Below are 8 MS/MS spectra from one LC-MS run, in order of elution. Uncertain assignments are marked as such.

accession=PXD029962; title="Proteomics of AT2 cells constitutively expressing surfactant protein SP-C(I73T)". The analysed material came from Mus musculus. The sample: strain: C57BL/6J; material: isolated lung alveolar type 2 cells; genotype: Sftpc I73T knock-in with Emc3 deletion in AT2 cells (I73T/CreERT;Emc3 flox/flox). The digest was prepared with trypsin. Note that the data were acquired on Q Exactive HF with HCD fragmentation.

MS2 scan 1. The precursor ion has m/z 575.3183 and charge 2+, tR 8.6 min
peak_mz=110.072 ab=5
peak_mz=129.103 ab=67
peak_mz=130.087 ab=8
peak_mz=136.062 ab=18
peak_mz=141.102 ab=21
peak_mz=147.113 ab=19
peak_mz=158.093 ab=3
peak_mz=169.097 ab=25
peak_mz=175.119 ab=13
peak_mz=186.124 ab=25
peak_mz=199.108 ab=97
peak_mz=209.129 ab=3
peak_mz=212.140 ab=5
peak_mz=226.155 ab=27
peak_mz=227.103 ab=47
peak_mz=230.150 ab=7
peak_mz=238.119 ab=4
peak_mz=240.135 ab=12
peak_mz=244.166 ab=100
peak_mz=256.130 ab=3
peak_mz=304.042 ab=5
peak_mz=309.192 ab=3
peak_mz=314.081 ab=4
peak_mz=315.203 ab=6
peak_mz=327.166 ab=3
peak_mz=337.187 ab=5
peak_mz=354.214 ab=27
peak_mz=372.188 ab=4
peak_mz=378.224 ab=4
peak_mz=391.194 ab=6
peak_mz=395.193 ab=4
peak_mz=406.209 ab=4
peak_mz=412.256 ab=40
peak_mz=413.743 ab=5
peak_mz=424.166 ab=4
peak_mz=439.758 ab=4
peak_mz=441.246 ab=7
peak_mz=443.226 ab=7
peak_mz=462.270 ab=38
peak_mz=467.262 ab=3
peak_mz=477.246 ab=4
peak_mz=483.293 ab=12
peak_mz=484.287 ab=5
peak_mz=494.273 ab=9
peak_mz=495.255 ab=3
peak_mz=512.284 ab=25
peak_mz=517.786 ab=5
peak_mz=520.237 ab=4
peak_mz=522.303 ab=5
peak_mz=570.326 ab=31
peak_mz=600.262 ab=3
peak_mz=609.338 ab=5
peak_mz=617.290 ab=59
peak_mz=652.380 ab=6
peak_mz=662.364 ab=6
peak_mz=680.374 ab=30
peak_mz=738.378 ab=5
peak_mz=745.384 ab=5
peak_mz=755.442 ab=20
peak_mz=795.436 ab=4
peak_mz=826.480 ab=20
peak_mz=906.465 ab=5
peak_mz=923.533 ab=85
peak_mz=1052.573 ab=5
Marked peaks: {"y_2+": 244.166, "a_2+": 199.108, "y_9+": 923.533, "y_1-H2O+": 129.103, "b_2+": 227.103, "y_4+": 412.256, "y_9++": 462.270, "y_6+": 570.326, "y_2-H2O+": 226.155, "PAK[Carbamidomethyl] internal": 354.214, "PAK[Carbamidomethyl]SA internal": 512.284, "PA internal": 169.097, "PA-CO internal": 141.102, "y_8+": 826.480, "y_7+": 755.442, "y_1+": 147.113, "APA internal": 240.135, "y_5+": 483.293, "y_1-NH3+": 130.087, "PAK[Carbamidomethyl]S internal": 441.246, "y_3+": 315.203, "APAP internal": 337.187, "y_8++": 413.743, "b_7+": 738.378, "PAK[Carbamidomethyl]SAP internal": 609.338, "b_9+": 906.465, "y_10-H2O++": 517.786, "y_10+": 1052.573, "b_4+": 395.193, "SAP-H2O internal": 238.119, "y_7++": 378.224, "SAPA internal": 327.166, "SAP internal": 256.130}
Match: PEPAK[Carbamidomethyl]SAPAPK (confidence 90%)

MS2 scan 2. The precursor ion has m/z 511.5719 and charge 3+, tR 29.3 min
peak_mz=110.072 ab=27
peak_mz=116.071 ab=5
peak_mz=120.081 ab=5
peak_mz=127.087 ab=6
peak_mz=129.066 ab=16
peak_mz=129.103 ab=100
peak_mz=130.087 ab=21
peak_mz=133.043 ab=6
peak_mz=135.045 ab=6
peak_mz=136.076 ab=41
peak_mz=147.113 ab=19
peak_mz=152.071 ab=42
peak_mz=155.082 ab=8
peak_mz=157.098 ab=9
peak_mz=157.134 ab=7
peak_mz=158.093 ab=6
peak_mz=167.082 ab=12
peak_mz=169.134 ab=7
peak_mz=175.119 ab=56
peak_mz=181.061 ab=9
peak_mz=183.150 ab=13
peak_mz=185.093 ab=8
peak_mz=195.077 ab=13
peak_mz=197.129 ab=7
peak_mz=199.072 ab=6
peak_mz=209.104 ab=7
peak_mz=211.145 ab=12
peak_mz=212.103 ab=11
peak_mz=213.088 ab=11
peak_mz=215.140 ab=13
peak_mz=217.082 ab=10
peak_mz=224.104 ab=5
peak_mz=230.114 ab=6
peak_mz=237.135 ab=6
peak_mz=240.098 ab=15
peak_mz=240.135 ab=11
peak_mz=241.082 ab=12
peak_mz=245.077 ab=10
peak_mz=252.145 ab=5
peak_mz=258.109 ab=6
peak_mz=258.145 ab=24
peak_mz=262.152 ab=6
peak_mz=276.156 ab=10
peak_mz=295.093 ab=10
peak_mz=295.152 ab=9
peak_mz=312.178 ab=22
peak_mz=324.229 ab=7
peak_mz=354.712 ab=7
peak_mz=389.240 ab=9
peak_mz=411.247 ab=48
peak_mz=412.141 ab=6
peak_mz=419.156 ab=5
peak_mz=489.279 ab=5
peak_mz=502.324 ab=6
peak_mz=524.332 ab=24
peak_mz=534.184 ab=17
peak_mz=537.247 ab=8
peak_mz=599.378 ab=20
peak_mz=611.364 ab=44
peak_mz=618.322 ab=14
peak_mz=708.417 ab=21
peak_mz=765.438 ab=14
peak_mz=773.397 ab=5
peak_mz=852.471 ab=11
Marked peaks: {"y_1+": 175.119, "imm Y": 136.076, "y_5+": 618.322, "y_1-NH3+": 158.093, "y_2+": 262.152, "y_4+": 489.279}
Match: KDYSQYEENISR at M+1 (confidence 50%) / KDYSQ[Deamidated]YEENISR (confidence 5%)

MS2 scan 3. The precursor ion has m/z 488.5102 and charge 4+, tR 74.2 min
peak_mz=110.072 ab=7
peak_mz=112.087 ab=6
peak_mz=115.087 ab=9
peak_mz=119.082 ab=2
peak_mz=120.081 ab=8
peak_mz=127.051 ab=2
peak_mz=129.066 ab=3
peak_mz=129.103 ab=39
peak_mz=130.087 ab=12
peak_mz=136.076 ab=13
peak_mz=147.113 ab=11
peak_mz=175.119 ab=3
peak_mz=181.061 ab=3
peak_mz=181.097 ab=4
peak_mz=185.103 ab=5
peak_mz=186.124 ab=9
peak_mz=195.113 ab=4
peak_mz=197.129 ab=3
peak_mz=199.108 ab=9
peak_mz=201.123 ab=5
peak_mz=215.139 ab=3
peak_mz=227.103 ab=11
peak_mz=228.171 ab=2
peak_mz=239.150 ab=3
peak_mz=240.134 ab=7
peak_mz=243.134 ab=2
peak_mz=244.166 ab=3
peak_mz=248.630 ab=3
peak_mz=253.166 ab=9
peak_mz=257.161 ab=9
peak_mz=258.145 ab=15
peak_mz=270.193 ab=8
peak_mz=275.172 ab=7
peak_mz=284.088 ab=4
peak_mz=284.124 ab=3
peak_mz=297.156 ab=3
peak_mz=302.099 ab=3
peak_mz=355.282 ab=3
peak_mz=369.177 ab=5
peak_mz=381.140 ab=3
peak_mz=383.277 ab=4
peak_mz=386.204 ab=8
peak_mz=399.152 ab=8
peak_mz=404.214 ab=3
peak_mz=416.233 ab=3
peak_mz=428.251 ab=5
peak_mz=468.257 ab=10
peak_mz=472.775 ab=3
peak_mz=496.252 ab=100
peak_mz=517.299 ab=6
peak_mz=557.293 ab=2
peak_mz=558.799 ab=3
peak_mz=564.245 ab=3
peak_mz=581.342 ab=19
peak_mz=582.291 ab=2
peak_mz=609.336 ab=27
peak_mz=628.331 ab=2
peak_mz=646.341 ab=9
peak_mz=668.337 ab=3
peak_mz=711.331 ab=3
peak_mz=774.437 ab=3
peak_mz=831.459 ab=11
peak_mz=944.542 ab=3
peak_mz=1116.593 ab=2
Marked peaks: {"b_4+": 496.252, "y_1-H2O+": 129.103, "b_5+": 609.336, "a_5+": 581.342, "y_2-NH3+": 258.145, "y_1-NH3+": 130.087, "PE internal": 227.103, "y_7+": 831.459, "y_1+": 147.113, "a_4+": 468.257, "GK internal": 186.124, "PE-CO internal": 199.108, "y_2-H2O+": 257.161, "y_5+": 646.341, "y_3-H2O+": 386.204, "PEGD internal": 399.152, "LR internal": 270.193, "y_2+": 275.172, "y_4+": 517.299, "imm R-NH3": 112.087, "LGKE internal": 428.251, "LRL internal": 383.277, "EGD-H2O internal": 284.088, "y_8++": 472.775, "b_4++": 248.630, "EGD internal": 302.099, "y_10++": 558.799, "y_8+": 944.542, "y_3+": 404.214, "PEG internal": 284.124, "EI-CO internal": 215.139, "y_6+": 774.437, "y_7++": 416.233, "y_10+": 1116.593, "EI internal": 243.134, "y_5-H2O+": 628.331}
Match: ED[Dehydrated]LRLPEGDLGKEIEQK (confidence 50%) / E[Dehydrated]DLRLPEGDLGKEIEQK (confidence 30%) / EDLRLPE[Dehydrated]GDLGKEIEQK (confidence 5%)

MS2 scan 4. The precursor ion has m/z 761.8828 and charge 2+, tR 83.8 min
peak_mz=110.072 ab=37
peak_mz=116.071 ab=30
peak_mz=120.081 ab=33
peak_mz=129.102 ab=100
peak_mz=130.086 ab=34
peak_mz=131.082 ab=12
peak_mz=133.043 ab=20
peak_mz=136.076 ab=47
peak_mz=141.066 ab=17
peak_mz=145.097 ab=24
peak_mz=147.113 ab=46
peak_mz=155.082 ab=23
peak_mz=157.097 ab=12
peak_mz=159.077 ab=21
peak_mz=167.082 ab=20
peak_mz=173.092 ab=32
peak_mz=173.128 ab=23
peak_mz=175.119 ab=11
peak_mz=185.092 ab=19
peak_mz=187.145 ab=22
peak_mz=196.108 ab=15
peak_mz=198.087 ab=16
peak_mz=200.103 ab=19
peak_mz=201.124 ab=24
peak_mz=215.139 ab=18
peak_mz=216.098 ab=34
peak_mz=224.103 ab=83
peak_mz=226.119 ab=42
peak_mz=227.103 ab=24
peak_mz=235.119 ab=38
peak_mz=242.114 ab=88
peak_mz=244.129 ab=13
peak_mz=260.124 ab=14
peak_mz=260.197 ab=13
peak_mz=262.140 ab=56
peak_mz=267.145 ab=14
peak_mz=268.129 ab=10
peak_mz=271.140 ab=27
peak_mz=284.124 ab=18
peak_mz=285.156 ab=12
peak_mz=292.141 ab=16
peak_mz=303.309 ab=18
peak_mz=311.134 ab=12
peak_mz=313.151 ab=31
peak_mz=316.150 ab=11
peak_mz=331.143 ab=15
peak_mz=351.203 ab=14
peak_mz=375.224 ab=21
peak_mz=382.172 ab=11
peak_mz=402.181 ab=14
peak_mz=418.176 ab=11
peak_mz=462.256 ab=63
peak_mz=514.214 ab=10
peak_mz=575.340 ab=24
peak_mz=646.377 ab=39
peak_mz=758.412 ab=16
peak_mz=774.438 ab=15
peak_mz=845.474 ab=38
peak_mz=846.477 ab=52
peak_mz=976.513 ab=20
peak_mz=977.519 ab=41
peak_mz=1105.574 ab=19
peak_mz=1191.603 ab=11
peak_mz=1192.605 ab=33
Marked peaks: {"y_1-H2O+": 129.102, "b_3-H2O+": 242.114, "y_4+": 462.256, "y_2+": 262.140, "y_8+ isotope": 846.477, "y_1+": 147.113, "y_9+ isotope": 977.519, "y_6+": 646.377, "y_8+": 845.474, "y_1-NH3+": 130.086, "y_11+ isotope": 1192.605, "b_4-H2O+": 313.151, "AQA internal": 271.140, "y_5+": 575.340, "y_3+": 375.224, "b_2+": 159.077, "y_9+": 976.513, "b_2-H2O+": 141.066, "y_7+": 774.438, "QMA internal": 331.143, "MAQA internal": 402.181, "b_3+": 260.124, "y_2-H2O+": 244.129, "a_2+": 131.082, "ASQM internal": 418.176, "SLD internal": 316.150, "y_11+": 1191.603}
Match: GTTASQMAQALSLDK at M+1 (confidence 80%) / GTTASQ[Deamidated]MAQALSLDK (confidence 10%)

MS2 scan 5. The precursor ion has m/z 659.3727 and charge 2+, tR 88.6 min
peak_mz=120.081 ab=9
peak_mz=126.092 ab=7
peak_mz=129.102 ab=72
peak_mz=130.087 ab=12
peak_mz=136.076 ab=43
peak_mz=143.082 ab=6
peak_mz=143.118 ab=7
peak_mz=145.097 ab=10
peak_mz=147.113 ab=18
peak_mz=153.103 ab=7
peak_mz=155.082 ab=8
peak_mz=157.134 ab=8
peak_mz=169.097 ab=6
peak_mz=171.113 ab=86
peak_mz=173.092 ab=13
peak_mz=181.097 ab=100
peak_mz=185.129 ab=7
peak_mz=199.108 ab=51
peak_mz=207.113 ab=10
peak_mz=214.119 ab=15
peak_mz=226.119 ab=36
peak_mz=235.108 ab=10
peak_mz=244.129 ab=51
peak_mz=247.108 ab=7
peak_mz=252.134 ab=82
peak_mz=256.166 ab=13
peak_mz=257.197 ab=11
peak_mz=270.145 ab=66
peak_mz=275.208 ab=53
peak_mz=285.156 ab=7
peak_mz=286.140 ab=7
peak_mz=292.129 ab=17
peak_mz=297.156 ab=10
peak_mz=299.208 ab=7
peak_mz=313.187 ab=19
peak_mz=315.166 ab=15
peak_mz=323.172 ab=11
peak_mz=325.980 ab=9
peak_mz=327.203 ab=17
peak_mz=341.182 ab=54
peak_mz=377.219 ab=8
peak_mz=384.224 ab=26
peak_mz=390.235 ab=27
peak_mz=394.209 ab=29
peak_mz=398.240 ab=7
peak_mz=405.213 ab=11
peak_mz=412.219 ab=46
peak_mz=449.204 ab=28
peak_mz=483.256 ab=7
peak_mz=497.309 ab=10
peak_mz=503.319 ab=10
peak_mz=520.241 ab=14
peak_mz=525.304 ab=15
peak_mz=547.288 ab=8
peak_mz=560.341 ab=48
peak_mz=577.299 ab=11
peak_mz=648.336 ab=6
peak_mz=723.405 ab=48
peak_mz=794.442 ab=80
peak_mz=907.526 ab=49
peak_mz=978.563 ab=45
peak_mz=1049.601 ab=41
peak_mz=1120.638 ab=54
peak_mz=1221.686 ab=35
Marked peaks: {"b_2+": 171.113, "y_6+": 794.442, "y_7+": 907.526, "y_8+": 978.563, "imm F": 120.081, "b_2-H2O+": 153.103, "a_2+": 143.118}
Match: LGAPALTSRQFR at M+1 (confidence 10%) / LGAPALTSRQ[Deamidated]FR (confidence 10%) / NLRLMLAGSSQK (confidence 5%)

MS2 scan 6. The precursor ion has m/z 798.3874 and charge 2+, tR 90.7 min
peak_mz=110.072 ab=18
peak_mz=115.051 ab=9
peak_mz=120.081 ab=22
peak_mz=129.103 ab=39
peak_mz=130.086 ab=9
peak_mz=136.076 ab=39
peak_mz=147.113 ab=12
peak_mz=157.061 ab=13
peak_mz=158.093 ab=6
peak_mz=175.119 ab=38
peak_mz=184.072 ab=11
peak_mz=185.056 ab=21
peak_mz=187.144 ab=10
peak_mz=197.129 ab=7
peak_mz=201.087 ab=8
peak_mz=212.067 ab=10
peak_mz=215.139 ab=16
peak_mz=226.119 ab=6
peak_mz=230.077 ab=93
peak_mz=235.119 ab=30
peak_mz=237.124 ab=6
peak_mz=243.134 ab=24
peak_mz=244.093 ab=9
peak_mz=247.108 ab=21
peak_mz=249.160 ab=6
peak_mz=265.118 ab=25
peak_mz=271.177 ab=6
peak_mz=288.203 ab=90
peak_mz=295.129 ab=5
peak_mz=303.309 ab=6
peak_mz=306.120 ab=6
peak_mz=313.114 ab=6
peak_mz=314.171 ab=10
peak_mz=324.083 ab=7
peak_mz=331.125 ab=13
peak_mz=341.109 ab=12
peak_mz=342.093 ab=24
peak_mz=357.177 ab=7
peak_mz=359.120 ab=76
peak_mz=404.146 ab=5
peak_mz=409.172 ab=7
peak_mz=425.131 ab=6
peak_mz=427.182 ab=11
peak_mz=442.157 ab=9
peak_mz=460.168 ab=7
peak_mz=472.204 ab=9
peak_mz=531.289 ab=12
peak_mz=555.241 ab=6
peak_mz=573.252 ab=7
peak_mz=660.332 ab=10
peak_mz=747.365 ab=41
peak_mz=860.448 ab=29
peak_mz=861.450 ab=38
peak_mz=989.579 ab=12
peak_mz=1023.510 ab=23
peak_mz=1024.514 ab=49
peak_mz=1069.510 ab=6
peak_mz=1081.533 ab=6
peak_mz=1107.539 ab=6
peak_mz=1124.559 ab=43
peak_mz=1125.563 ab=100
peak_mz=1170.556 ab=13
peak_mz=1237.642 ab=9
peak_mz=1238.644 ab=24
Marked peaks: {"b_2+": 230.077, "y_2+": 288.203, "b_3+": 359.120, "y_9+": 1124.559, "y_6+": 747.365, "imm Y": 136.076, "y_1+": 175.119, "y_7+": 860.448, "TY internal": 265.118, "b_3-NH3+": 342.093, "EI internal": 243.134, "y_8+": 1023.510, "TY-H2O internal": 247.108, "IT internal": 215.139, "a_3+": 331.125, "b_3-H2O+": 341.109, "y_4+": 531.289, "IT-CO internal": 187.144, "b_2-H2O+": 212.067, "y_5+": 660.332, "QD internal": 244.093, "b_4+": 472.204, "y_10+": 1237.642, "QDL internal": 357.177, "b_5+": 573.252, "IT-H2O internal": 197.129, "SEQD internal": 460.168, "y_2-NH3+": 271.177, "b_5-H2O+": 555.241, "y_9-NH3+": 1107.539, "y_1-NH3+": 158.093, "TY-CO internal": 237.124}
Match: NN[Deamidated]EITYLSEQDLR (confidence 80%) / N[Deamidated]NEITYLSEQDLR (confidence 20%)

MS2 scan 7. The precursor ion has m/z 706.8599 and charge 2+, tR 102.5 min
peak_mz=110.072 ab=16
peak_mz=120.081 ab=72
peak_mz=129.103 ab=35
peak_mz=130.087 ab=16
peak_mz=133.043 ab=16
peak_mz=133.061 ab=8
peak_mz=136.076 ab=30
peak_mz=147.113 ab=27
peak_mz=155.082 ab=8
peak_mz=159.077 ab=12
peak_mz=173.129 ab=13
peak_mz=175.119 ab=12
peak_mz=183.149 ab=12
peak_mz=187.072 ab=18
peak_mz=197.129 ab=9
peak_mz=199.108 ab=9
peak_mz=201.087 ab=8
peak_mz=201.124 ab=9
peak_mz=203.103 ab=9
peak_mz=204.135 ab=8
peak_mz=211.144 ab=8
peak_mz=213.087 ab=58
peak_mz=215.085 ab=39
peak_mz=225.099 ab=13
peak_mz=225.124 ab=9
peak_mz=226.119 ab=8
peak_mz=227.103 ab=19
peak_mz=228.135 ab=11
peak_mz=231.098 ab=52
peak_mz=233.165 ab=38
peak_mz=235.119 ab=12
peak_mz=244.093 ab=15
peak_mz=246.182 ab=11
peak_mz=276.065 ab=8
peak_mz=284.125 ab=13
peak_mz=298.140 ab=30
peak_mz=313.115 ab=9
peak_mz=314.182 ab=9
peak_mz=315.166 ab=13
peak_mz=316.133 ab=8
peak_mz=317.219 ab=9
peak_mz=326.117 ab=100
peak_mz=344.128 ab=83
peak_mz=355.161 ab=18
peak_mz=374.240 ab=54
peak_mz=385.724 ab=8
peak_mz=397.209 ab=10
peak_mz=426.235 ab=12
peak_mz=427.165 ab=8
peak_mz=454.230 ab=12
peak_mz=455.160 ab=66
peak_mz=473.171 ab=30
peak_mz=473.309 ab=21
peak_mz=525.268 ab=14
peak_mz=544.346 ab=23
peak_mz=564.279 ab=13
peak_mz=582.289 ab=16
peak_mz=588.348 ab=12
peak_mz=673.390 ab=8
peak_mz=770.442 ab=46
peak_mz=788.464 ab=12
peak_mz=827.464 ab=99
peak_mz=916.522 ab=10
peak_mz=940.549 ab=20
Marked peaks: {"b_3-H2O+": 326.117, "y_9+": 827.464, "b_3+": 344.128, "b_4-H2O+": 455.160, "TE-H2O internal": 213.087, "y_4+": 374.240, "TE internal": 231.098, "y_8+": 770.442, "a_2+": 215.085, "y_1-H2O+": 129.103, "PEA internal": 298.140, "b_4+": 473.171, "y_1+": 147.113, "y_6+": 544.346, "y_5+": 473.309, "y_10+": 940.549, "PE internal": 227.103, "GPEA internal": 355.161, "y_1-NH3+": 130.087, "PEAVGA internal": 525.268, "VT-CO internal": 173.129, "GPE internal": 284.125, "PEAVG internal": 454.230, "y_2+": 246.182, "AVG internal": 228.135, "ELGP internal": 397.209, "VT internal": 201.124, "TE-CO internal": 203.103, "y_3+": 317.219, "PE-CO internal": 199.108, "y_8++": 385.724, "y_7+": 673.390, "EA internal": 201.087, "a_3+": 316.133, "GP internal": 155.082}
Match: C[Pyro-carbamidomethyl]VTELGPEAVGAVK (confidence 70%)

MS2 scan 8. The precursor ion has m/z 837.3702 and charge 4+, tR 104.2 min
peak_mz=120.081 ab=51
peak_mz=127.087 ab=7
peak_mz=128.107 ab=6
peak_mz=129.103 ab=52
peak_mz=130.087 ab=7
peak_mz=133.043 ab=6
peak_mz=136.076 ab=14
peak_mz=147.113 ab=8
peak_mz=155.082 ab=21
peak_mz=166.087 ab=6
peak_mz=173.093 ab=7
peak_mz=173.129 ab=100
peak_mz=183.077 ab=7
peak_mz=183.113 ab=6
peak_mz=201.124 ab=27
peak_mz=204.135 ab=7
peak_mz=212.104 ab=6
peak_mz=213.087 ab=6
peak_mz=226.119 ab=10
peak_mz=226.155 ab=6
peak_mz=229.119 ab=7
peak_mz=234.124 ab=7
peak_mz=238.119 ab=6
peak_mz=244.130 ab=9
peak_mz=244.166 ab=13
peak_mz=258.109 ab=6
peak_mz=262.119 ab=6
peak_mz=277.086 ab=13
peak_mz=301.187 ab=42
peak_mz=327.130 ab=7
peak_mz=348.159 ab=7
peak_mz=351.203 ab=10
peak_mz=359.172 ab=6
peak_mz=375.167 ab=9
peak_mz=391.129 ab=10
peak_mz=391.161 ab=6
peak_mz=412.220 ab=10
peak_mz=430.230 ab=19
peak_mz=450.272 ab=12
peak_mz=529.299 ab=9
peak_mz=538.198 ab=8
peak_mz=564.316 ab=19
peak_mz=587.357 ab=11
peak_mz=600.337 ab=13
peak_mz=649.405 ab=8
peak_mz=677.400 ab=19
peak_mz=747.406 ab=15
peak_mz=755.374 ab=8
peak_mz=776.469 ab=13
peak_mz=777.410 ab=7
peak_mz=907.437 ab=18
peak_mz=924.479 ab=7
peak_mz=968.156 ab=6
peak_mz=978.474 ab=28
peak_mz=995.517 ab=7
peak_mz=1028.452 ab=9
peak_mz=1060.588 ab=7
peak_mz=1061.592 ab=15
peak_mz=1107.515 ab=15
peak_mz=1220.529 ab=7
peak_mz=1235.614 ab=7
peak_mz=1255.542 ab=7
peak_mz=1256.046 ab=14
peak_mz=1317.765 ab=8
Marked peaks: {"a_2+": 173.129, "y_1-H2O+": 129.103, "imm F": 120.081, "y_3+": 301.187, "y_9+": 978.474, "b_2+": 201.124, "GP internal": 155.082, "y_4+": 430.230, "y_8+": 907.437, "y_7+": 747.406, "y_10+": 1107.515, "y_22++ isotope": 1256.046, "y_2+": 244.166, "M[Oxidation]E internal": 277.086, "y_6+": 600.337, "M[Oxidation]EN internal": 391.129, "y_4-H2O+": 412.220, "y_5+": 529.299, "DK internal": 244.130, "y_18++": 1028.452, "y_1+": 147.113, "M[Oxidation]ENF internal": 538.198, "y_22++": 1255.542, "y_11+": 1235.614, "GP-CO internal": 127.087, "y_1-NH3+": 130.087, "NF-CO internal": 234.124, "VE internal": 229.119, "b_3+": 348.159, "NF internal": 262.119, "b_2-H2O+": 183.113, "AAD internal": 258.109, "ENF internal": 391.161, "y_2-H2O+": 226.155, "imm C(cam)": 133.043}
Match: TVM[Oxidation]ENFVAFVDKC[Carbamidomethyl]C[Carbamidomethyl]AADDKEAC[Carbamidomethyl]FAVEGPK, carrying a sodium ion in place of a proton (+21.982 Da) at an undetermined site (confidence 90%)